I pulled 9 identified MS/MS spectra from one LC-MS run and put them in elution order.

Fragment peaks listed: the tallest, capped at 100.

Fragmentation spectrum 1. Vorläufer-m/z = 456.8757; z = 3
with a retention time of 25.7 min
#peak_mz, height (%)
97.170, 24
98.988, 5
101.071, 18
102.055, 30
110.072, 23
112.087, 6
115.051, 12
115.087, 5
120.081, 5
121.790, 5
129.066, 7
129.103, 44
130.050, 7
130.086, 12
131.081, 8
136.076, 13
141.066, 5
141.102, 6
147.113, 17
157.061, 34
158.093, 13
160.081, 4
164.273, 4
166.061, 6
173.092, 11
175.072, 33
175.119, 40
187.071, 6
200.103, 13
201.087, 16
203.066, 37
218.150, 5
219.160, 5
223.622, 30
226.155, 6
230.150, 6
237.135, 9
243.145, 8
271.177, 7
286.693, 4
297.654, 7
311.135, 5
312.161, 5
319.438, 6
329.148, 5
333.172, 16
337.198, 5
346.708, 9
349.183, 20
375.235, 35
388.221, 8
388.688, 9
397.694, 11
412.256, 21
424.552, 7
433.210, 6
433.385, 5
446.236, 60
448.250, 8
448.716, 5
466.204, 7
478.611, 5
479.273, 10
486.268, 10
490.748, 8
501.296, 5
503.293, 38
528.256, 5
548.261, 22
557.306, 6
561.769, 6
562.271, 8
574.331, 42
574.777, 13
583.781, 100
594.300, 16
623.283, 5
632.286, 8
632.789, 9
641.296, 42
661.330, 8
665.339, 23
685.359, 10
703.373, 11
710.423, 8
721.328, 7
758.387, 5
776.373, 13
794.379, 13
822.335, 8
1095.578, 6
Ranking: {"SDADRYGGTPSSR": "secure, 99%"}
Modified residues: none | Monoisotopic mass: 1367.6066 Da | Precursor mass error: -0.9 ppm | Explained intensity: 37%
Interpreted peaks: 583.781 (y11++) | 446.236 (y4) | 641.296 (y12++) | 175.119 (y1) | 203.066 (b2) | 175.072 (a2) | 223.622 (y4++) | 548.261 (y10++) | 349.183 (y3) | 136.076 (immonium Y) | 574.777 (y11-H2O++) | 158.093 (y1-NH3) | 632.789 (y12-H2O++ iso1) | 490.748 (y9++) | 632.286 (y12-H2O++) | 822.335 (b8) | 661.330 (y7) | 112.087 (immonium R-NH3)
Likely interfering peptide: KHAAADAEAQSLR [z=3] - 337.198 (b3) | 375.235 (y3) | 479.273 (b5) | 503.293 (y4) | 574.331 (y5) | 594.300 (b6) | 665.339 (b7) | 703.373 (y6) | 794.379 (b8)

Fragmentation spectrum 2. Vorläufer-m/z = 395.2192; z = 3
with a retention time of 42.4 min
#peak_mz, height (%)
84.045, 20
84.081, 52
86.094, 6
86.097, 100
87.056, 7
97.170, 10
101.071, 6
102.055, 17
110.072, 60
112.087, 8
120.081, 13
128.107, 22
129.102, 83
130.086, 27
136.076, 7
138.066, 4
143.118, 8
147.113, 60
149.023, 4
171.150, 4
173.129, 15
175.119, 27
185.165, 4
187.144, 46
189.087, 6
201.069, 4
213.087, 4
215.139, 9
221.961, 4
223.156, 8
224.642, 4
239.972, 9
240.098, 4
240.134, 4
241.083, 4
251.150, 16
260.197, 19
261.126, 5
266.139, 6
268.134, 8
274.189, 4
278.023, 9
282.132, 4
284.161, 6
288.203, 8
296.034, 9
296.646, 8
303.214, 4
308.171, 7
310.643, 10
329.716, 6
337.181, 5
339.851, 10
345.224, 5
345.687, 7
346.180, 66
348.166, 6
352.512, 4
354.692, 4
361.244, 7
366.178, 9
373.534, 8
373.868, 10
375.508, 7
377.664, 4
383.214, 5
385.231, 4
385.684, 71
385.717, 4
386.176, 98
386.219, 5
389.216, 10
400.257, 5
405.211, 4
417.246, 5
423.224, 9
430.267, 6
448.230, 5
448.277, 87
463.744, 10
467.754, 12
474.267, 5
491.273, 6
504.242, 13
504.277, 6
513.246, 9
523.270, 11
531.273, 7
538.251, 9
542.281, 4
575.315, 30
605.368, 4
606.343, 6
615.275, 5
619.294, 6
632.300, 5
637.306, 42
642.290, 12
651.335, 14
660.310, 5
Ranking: {"GLHSANGVSTIK": "secure, 99%"}
Modified residues: none | Monoisotopic mass: 1182.6357 Da | Precursor mass error: +0.1 ppm | Explained intensity: 41%
Interpreted peaks: 86.097 (immonium L/I) | 448.277 (y4) | 129.102 (y1-H2O) | 110.072 (immonium H) | 147.113 (y1) | 84.081 (immonium K-NH3) | 637.306 (b7) | 130.086 (y1-NH3) | 260.197 (y2) | 389.216 (parent-H2O+++) | 310.643 (b7-NH3++) | 143.118 (a2) | 361.244 (y3) | 87.056 (immonium N) | 308.171 (b3) | 430.267 (y4-H2O) | 619.294 (b7-H2O) | 386.219 (y8-H2O++) | 448.230 (b5-H2O) | 282.132 (b6-NH3++) | 224.642 (y4++)

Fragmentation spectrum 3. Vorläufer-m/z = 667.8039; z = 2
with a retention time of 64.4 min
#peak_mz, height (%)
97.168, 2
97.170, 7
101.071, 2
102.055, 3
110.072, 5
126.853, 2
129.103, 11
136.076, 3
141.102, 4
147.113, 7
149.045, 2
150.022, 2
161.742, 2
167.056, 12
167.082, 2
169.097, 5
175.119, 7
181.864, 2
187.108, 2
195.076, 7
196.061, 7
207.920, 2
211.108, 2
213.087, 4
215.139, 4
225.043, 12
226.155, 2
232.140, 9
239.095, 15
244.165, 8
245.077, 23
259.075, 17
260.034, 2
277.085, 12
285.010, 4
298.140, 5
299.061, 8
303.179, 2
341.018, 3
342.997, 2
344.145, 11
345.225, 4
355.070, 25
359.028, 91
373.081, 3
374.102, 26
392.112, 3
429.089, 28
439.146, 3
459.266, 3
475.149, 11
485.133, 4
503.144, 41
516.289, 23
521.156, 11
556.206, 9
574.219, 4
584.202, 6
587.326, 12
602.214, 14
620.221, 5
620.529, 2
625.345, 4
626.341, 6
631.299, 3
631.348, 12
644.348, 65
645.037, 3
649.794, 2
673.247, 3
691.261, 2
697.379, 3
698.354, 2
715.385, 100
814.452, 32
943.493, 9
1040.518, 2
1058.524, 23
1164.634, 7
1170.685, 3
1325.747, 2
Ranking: {"EM(+15.99)DEVAGAGNLGR": "secure, 99%"}
Modified residues: oxidation on M2 | Monoisotopic mass: 1333.5932 Da | Precursor mass error: +0.0 ppm | Explained intensity: 55%
Interpreted peaks: 715.385 (y8) | 644.348 (y7) | 503.144 (b4-H2O) | 814.452 (y9) | 374.102 (b3-H2O) | 1058.524 (y11) | 245.077 (internal DE) | 516.289 (y5) | 259.075 (b2-H2O) | 602.214 (b5-H2O) | 277.085 (b2) | 587.326 (y6) | 344.145 (internal DEV) | 521.156 (b4) | 943.493 (y10) | 232.140 (y2) | 175.119 (y1) | 620.221 (b5) | 345.225 (y3) | 213.087 (b2-CH4SO) | 102.055 (a1) | 673.247 (b6-H2O) | 459.266 (y4) | 392.112 (b3) | 691.261 (b6) | 1040.518 (y11-H2O) | 698.354 (y8-NH3)

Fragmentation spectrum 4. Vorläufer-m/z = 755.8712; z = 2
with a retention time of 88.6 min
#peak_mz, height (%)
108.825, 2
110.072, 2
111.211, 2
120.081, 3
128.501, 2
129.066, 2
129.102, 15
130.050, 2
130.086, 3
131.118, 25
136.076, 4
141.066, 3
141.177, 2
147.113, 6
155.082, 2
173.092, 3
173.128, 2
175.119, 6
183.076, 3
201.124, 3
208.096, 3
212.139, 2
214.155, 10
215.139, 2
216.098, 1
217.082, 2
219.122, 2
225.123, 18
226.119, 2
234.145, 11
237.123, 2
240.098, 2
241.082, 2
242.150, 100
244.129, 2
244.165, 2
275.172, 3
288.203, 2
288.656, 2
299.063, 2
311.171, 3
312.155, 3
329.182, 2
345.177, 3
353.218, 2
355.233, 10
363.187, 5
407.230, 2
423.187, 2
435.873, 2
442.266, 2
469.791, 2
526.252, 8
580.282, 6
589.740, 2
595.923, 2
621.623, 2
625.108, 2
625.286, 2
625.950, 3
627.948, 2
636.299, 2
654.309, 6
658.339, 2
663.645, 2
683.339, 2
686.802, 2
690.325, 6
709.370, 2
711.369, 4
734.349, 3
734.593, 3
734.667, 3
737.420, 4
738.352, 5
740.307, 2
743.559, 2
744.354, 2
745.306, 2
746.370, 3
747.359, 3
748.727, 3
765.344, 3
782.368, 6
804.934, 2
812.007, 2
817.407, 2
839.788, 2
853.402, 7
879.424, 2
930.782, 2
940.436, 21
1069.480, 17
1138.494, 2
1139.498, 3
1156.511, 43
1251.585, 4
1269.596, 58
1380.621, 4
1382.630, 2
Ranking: {"LQLSESAQQYESK": "secure, 99%"}
Modified residues: none | Monoisotopic mass: 1509.7311 Da | Precursor mass error: -2.2 ppm | Explained intensity: 70%
Interpreted peaks: 242.150 (b2) | 1269.596 (y11) | 1156.511 (y10) | 940.436 (y8) | 225.123 (b2-NH3) | 1069.480 (y9) | 129.102 (y1-H2O) | 234.145 (y2) | 355.233 (b3) | 214.155 (a2) | 526.252 (y4) | 853.402 (y7) | 690.325 (y12-H2O++) | 147.113 (y1) | 782.368 (y6) | 654.309 (y5) | 363.187 (y3) | 1380.621 (y12-NH3) | 136.076 (immonium Y) | 1251.585 (y11-H2O) | 711.369 (b7-H2O) | 130.086 (y1-NH3) | 201.124 (internal LS) | 747.359 (parent-NH3++) | 311.171 (internal QLS-H2O) | 345.177 (y3-H2O) | 1139.498 (y10-H2O iso1) | 765.344 (y6-NH3) | 1138.494 (y10-H2O) | 658.339 (b6) | 173.128 (internal LS-CO) | 329.182 (internal QLS) | 636.299 (y5-H2O) | 442.266 (b4) | 217.082 (internal SE)

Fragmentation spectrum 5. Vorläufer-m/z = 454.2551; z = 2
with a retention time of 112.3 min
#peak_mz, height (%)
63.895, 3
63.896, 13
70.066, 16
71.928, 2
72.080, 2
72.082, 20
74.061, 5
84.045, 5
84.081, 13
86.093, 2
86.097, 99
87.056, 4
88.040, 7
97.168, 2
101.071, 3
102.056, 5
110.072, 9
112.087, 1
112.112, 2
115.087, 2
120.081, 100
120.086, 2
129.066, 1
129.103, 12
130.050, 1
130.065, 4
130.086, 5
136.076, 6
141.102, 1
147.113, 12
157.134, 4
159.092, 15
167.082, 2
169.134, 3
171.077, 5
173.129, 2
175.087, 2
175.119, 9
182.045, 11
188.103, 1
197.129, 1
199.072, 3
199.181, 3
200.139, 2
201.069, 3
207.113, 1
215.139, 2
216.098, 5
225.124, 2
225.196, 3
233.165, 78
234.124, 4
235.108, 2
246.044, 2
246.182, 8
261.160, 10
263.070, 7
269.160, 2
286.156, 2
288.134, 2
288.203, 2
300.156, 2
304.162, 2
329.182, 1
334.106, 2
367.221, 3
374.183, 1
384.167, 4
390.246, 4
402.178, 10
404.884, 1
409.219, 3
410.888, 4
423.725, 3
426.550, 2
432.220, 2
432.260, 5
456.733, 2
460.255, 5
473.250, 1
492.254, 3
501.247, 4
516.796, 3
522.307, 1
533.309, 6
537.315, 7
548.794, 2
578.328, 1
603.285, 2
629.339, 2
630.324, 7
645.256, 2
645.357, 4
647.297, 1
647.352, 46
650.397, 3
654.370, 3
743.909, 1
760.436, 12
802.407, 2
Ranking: {"FINTWVK": "secure, 99%"}
Modified residues: none | Monoisotopic mass: 906.4963 Da | Precursor mass error: -0.8 ppm | Explained intensity: 67%
Interpreted peaks: 120.081 (immonium F) | 86.097 (immonium L/I) | 233.165 (a2) | 647.352 (y5) | 72.082 (immonium V) | 159.092 (immonium W) | 84.081 (immonium K-NH3) | 760.436 (y6) | 129.103 (y1-H2O) | 147.113 (y1) | 261.160 (b2) | 402.178 (internal NTW) | 246.182 (y2) | 630.324 (y5-NH3) | 533.309 (y4) | 74.061 (immonium T) | 432.260 (y3) | 130.086 (y1-NH3) | 216.098 (internal NT) | 384.167 (internal NTW-H2O) | 501.247 (internal NTWV) | 87.056 (immonium N) | 629.339 (y5-H2O) | 288.134 (internal TW) | 286.156 (internal WV) | 329.182 (internal INT) | 188.103 (internal NT-CO)

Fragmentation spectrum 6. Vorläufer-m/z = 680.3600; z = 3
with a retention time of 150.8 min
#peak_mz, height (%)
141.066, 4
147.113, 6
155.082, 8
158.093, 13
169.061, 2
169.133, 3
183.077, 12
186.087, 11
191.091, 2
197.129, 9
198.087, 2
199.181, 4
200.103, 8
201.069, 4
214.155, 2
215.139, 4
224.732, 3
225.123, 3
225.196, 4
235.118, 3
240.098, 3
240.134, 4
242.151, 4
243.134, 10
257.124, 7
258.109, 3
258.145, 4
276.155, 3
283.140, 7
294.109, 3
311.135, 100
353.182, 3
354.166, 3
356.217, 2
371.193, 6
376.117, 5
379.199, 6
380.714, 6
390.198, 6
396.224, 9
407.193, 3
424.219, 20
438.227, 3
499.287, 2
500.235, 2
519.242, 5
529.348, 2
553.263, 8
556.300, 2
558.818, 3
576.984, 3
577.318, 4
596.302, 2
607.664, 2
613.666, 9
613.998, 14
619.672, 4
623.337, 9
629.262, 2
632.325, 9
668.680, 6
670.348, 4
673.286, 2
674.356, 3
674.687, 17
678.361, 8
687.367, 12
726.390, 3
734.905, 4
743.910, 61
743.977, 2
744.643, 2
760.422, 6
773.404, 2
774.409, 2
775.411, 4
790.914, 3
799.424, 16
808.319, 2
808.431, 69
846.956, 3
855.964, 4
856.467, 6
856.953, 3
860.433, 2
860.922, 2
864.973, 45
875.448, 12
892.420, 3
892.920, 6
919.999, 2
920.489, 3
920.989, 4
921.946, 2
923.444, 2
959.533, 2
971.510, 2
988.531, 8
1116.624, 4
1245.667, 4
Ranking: {"(-17.03)-QAQLELQEKIDKLENEK": "secure, 99%"}
Modified residues: cyclisation to pyroglutamate on the N-terminus | Monoisotopic mass: 2038.0582 Da | Precursor mass error: -0.0 ppm | Explained intensity: 77%
Interpreted peaks: 311.135 (b3) | 808.431 (y13++) | 743.910 (y12++) | 864.973 (y14++) | 424.219 (b4) | 674.687 (parent-NH3+++) | 799.424 (y13-H2O++) | 875.448 (y7) | 183.077 (b2) | 687.367 (y11++) | 243.134 (internal LE) | 623.337 (y10++) | 632.325 (y5) | 396.224 (a4) | 200.103 (internal AQ) | 155.082 (a2) | 553.263 (b5) | 988.531 (y8) | 678.361 (y11-H2O++) | 283.140 (a3) | 390.198 (y3) | 760.422 (y6) | 147.113 (y1) | 856.467 (y14-NH3++) | 371.193 (internal QLE) | 380.714 (y6++) | 519.242 (y4) | 215.139 (internal LE-CO) | 734.905 (y12-H2O++) | 577.318 (y14+++ iso1) | 920.989 (y15-NH3++ iso1) | 619.672 (y15+++) | 1116.624 (y9) | 242.151 (internal QL) | 1245.667 (y10) | 855.964 (y14-H2O++) | 258.145 (y2-H2O) | 240.098 (internal QE-H2O) | 353.182 (internal QLE-H2O) | 225.123 (internal LE-H2O) | 407.193 (b4-NH3) | 674.356 (parent-H2O+++) | 920.489 (y15-NH3++) | 294.109 (b3-NH3) | 576.984 (y14+++) | 558.818 (y9++) | 258.109 (internal QE) | 276.155 (y2) | 438.227 (y7++) | 214.155 (internal QL-CO) | 499.287 (internal LQEK) | 500.235 (internal ELQE) | 919.999 (y15-H2O++) | 923.444 (b8) | 971.510 (y8-NH3) | 356.217 (internal LEL)

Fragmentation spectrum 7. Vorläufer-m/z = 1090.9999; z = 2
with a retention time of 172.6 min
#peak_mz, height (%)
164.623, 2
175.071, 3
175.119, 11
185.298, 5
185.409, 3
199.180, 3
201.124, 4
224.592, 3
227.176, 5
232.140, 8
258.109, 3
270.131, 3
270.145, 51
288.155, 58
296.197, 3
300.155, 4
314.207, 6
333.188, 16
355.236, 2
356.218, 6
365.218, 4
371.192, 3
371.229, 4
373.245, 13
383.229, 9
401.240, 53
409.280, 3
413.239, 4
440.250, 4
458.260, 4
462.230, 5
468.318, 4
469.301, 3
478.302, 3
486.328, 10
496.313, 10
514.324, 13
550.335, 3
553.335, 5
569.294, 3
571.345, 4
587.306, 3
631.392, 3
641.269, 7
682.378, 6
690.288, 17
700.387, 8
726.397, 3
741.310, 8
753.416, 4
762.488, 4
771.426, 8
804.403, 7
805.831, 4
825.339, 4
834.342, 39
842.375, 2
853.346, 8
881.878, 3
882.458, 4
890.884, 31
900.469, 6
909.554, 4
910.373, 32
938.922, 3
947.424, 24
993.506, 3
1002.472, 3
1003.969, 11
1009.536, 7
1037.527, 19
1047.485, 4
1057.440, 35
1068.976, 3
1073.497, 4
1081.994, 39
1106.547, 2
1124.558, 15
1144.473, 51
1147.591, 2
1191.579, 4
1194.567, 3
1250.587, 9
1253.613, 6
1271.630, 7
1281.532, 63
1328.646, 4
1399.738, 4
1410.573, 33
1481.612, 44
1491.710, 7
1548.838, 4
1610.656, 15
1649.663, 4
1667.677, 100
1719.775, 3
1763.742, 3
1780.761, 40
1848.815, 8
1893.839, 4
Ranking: {"SSLLLGEAEHSFGYC(+125.05)ETGR": "secure, 99%"}
Modified residues: N-ethylmaleimide on C15 | Monoisotopic mass: 2179.9844 Da | Precursor mass error: +0.4 ppm | Explained intensity: 89%
Interpreted peaks: 1667.677 (y14) | 1281.532 (y10) | 288.155 (b3) | 401.240 (b4) | 1144.473 (y9) | 270.145 (b3-H2O) | 1481.612 (y12) | 1780.761 (y15) | 834.342 (y14++) | 1081.994 (parent-H2O++) | 1057.440 (y8) | 1410.573 (y11) | 910.373 (y7) | 890.884 (y15++) | 947.424 (y16++) | 1037.527 (b10) | 690.288 (y5) | 333.188 (y3) | 1610.656 (y13) | 1124.558 (b11) | 373.245 (a4) | 514.324 (b5) | 175.119 (y1) | 1003.969 (y17++) | 486.328 (a5) | 496.313 (b5-H2O) | 383.229 (b4-H2O) | 771.426 (b8) | 1848.815 (b16) | 700.387 (b7) | 741.310 (y12++) | 853.346 (y6) | 232.140 (y2) | 1009.536 (a10) | 1271.630 (b12) | 641.269 (y10++) | 1491.710 (b14) | 314.207 (internal SLL) | 900.469 (b9) | 682.378 (b7-H2O) | 1253.613 (b12-H2O) | 462.230 (y4) | 227.176 (internal LL) | 553.335 (b6-H2O) | 805.831 (y13++) | 571.345 (b6) | 1649.663 (y14-H2O) | 201.124 (internal SL) | 1047.485 (y18++) | 1328.646 (b13) | 753.416 (b8-H2O) | 1893.839 (y16) | 825.339 (y14-H2O++) | 300.155 (internal LGE) | 882.458 (b9-H2O) | 413.239 (internal LLGE) | 199.180 (internal LL-CO) | 258.109 (internal GEA) | 1719.775 (b15) | 881.878 (y15-H2O++) | 371.192 (internal LGEA) | 1763.742 (y15-NH3) | 175.071 (b2) | 296.197 (internal SLL-H2O) | 1106.547 (b11-H2O)

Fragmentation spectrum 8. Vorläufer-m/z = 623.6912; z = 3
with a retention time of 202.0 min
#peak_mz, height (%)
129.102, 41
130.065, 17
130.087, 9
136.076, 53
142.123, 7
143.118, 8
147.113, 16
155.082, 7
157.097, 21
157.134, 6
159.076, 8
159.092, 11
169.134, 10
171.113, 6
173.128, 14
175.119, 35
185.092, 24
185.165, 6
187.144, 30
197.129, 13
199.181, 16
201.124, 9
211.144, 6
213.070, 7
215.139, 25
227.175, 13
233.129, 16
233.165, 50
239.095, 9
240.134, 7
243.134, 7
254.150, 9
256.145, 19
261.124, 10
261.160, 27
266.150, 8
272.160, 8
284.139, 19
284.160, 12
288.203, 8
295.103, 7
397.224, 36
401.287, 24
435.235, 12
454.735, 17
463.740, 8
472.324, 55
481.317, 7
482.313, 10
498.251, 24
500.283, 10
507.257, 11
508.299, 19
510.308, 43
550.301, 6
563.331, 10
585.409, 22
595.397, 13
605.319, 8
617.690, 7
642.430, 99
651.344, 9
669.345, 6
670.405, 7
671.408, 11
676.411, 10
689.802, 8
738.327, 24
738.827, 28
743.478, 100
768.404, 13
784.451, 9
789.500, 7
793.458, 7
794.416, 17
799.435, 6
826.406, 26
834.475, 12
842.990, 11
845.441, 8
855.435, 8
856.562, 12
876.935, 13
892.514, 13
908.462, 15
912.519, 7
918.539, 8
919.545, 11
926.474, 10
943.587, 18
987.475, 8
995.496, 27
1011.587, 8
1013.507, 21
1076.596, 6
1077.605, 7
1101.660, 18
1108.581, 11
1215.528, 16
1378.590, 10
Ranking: {"SPVFSHLSASLTGLAIIR": "secure, 99%"}
Modified residues: none | Monoisotopic mass: 1868.0520 Da | Precursor mass error: -0.1 ppm | Explained intensity: 52%
Interpreted peaks: 743.478 (y7) | 642.430 (y6) | 472.324 (y4) | 175.119 (y1) | 187.144 (internal LT-CO) | 995.496 (b10-H2O) | 215.139 (internal LT) | 185.092 (b2) | 401.287 (y3) | 498.251 (b10-H2O++) | 585.409 (y5) | 1013.507 (b10) | 157.097 (a2) | 943.587 (y9) | 1101.660 (y11) | 454.735 (b9-H2O++) | 199.181 (internal II-CO) | 908.462 (b9-H2O) | 173.128 (internal LS-CO) | 768.404 (b7) | 197.129 (internal PV) | 227.175 (internal II) | 856.562 (y8) | 834.475 (y16-NH3++) | 284.160 (b3) | 1108.581 (b11-H2O) | 842.990 (y16++) | 507.257 (b10++) | 676.411 (y13++) | 169.134 (internal PV-CO) | 926.474 (b9) | 784.451 (y15-H2O++) | 254.150 (internal LSA-H2O) | 201.124 (internal LS) | 143.118 (internal GL-CO) | 605.319 (b12-H2O++) | 159.076 (internal SA) | 272.160 (internal LSA) | 266.150 (b3-H2O) | 855.435 (b8) | 463.740 (b9++) | 288.203 (y2) | 617.690 (parent-H2O+++) | 793.458 (y15++) | 171.113 (internal GL)

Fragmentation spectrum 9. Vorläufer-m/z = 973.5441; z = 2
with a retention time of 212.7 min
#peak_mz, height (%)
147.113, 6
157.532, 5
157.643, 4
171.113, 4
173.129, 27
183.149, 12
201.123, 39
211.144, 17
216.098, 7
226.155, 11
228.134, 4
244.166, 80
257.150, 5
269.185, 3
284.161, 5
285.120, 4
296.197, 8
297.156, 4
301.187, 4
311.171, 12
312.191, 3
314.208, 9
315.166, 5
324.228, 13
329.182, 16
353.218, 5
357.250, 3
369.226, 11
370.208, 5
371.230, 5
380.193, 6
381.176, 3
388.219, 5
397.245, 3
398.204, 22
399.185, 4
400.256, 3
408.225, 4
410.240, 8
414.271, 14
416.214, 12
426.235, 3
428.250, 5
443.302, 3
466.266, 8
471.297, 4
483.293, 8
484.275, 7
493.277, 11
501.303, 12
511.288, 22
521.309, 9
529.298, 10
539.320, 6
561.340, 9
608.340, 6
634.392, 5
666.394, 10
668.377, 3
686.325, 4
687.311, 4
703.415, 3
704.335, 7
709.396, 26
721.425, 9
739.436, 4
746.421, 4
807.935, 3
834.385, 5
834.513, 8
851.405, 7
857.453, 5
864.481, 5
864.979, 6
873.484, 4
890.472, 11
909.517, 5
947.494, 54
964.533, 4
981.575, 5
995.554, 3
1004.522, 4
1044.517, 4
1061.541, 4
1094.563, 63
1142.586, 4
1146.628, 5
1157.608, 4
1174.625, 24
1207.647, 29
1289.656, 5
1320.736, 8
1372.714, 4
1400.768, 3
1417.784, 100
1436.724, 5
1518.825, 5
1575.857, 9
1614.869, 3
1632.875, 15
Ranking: {"SIIGGTPLLFGGSNAFGIPK": "secure, 99%"}
Modified residues: none | Monoisotopic mass: 1945.0673 Da | Precursor mass error: +3.3 ppm | Explained intensity: 71%
Interpreted peaks: 1417.784 (y14) | 244.166 (y2) | 1094.563 (y11) | 947.494 (y10) | 201.123 (b2) | 1207.647 (y12) | 173.129 (a2) | 709.396 (y14++) | 511.288 (b6-H2O) | 211.144 (internal PL) | 329.182 (internal IGGT) | 1632.875 (y17) | 414.271 (y4) | 324.228 (internal PLL) | 183.149 (internal PL-CO) | 501.303 (a6) | 890.472 (y9) | 226.155 (y2-H2O) | 529.298 (b6) | 721.425 (b8-H2O) | 314.208 (b3) | 561.340 (y5) | 1575.857 (y16) | 410.240 (b5-H2O) | 296.197 (b3-H2O) | 834.513 (b9-H2O) | 1320.736 (y13) | 216.098 (internal GGT) | 147.113 (y1) | 864.979 (y18-H2O++ iso1) | 608.340 (b7-H2O) | 428.250 (b5) | 1518.825 (y15) | 371.230 (b4) | 981.575 (b10-H2O) | 353.218 (b4-H2O) | 864.481 (y18-H2O++) | 746.421 (y7) | 228.134 (internal IGG) | 171.113 (internal IG) | 471.297 (internal PLLF) | 739.436 (b8) | 964.533 (parent-H2O++) | 873.484 (y18++) | 357.250 (y3) | 312.191 (internal TPL) | 400.256 (a5) | 807.935 (y17-H2O++) | 1400.768 (y14-NH3) | 1614.869 (y17-H2O) | 397.245 (y4-NH3)

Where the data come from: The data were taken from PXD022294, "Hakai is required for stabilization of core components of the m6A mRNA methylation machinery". The biological material was derived from Drosophila melanogaster. The protein sample was treated with trypsin for digestion. Spectra were acquired by HCD fragmentation; the instrument was Q Exactive Plus.